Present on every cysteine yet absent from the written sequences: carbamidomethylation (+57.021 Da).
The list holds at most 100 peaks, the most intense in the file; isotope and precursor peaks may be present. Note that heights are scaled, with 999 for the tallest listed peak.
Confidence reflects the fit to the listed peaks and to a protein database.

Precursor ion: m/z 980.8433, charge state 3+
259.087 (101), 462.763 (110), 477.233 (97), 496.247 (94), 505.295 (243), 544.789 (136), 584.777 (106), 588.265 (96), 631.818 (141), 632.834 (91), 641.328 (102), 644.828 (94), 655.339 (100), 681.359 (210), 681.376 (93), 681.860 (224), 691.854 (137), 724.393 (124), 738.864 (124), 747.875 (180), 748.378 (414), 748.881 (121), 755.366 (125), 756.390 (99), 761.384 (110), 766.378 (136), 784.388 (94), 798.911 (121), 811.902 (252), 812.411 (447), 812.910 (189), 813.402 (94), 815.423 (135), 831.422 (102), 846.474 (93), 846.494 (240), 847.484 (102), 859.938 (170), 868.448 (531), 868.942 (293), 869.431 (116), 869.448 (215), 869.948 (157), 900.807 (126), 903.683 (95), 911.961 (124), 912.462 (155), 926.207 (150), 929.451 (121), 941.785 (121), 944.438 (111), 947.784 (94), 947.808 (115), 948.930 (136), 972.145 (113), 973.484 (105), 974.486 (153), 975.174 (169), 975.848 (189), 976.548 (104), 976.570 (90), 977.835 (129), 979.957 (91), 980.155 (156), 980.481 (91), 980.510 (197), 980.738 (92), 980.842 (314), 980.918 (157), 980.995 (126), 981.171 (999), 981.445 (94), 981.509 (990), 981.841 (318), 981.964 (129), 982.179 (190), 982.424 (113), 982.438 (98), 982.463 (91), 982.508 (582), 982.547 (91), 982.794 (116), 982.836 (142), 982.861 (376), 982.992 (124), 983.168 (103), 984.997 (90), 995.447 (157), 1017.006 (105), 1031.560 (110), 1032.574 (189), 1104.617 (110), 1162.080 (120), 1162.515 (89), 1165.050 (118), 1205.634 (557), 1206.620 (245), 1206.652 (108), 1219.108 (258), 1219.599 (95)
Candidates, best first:
1) LTGHLGPVMCLTVDQISSGQDLIITGSK [90%]
Error: -0.5 ppm; Matched intensity: 43%; Cleavages seen: 8 of 27; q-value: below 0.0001; Precursor neutral mass: 2939.508 Da
Labelled peaks:
y5	505.295
y8	846.494
y10	1031.560
y12	1205.634
b14^2+	747.875
b15^2+	811.902
b16^2+	868.448
b17^2+	911.961
b22^2+	1162.080
b12-H2O^2+	631.818
b13-H2O^2+	681.359
b14-H2O^2+	738.864
b16-NH3^2+	859.938
p-NH3^3+	975.174
p^3+	980.842
b13-H2O^2+ isotope	681.860
b15^2+ isotope	812.411
b15^2+ 2nd isotope	812.910
b16^2+ isotope	868.942
b16^2+ 2nd isotope	869.448
b16^2+ 3rd isotope	869.948
b17^2+ isotope	912.462
p^3+ isotope	981.171
p^3+ 2nd isotope	981.509
p^3+ 3rd isotope	981.841

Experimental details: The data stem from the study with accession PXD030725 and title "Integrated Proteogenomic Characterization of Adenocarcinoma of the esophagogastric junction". The sample originates from Homo sapiens. Sample conditions: material: esophagogastric junction tissue. The sample was digested using trypsin. Recorded on autoflex.